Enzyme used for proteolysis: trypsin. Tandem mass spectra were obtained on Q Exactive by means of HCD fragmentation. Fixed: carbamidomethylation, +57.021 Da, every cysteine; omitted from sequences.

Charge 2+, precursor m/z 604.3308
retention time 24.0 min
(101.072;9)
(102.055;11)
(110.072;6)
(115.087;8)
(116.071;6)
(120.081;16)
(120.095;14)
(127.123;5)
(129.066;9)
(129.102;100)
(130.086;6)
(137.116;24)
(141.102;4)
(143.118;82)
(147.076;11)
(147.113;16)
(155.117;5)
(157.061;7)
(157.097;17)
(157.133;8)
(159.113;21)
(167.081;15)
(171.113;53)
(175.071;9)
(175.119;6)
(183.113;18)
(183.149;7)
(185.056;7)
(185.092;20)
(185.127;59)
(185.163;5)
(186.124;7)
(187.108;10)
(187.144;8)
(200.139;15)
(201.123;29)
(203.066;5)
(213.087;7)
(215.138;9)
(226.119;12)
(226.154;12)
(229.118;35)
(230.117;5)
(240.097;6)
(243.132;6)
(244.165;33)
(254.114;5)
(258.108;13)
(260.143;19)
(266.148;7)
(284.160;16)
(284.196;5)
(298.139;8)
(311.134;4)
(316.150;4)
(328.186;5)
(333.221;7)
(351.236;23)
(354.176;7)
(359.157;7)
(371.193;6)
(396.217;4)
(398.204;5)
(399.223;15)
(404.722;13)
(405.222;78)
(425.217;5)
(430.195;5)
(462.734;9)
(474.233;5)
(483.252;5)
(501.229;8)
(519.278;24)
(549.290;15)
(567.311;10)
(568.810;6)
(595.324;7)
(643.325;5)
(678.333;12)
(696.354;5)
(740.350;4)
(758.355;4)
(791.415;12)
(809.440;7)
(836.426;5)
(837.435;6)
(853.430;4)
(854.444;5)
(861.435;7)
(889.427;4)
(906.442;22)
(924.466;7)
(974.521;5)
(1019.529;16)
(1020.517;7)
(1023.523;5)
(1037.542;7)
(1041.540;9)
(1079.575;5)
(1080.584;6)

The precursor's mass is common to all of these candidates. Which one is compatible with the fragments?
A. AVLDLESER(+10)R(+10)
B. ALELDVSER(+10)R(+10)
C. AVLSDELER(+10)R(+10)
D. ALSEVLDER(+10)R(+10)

Option A, AVLDLESER(+10)R(+10). Number of matched b and y ions: 15 for A, 5 for B, 11 for C and 4 for D.

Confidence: 99%
Peak labels:
- y1, 185.127
- y2, 351.236
- y4, 567.311
- y5, 696.354
- y6, 809.440
- y6²⁺, 405.222
- y7, 924.466
- y7²⁺, 462.734
- y8, 1037.542
- y8²⁺, 519.278
- y9²⁺, 568.810
- b2, 171.113
- b3, 284.196
- b4, 399.223
- b9, 1023.523
- y5-H2O, 678.333
- y6-H2O²⁺, 396.217
- y7-H2O, 906.442
- y8-H2O, 1019.529
- y8-NH3, 1020.517
- a2, 143.118
- prec-H2O²⁺, 595.324
- int VLD, 328.186
- E immonium, 102.055